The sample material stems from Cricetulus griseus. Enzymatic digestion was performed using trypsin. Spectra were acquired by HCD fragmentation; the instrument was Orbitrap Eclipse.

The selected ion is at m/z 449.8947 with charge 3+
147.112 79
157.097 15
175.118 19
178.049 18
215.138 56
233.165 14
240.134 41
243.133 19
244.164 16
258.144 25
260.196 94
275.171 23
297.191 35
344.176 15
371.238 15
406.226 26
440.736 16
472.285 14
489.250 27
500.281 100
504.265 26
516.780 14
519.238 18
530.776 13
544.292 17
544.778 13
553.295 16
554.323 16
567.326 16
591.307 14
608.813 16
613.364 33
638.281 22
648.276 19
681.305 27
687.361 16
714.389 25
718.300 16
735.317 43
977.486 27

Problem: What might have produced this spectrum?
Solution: RITELSEEDQK
Assignment confidence: 99%

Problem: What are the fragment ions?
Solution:
147.112  y1
258.144  y2-NH3
275.171  y2
371.238  b3
472.285  a4
500.281  b4
519.238  y4
613.364  b5
648.276  y5
735.317  y6

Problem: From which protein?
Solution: Nucleolar GTP-binding protein 1 (Gtpbp4, G3GR93), residues 295 to 305.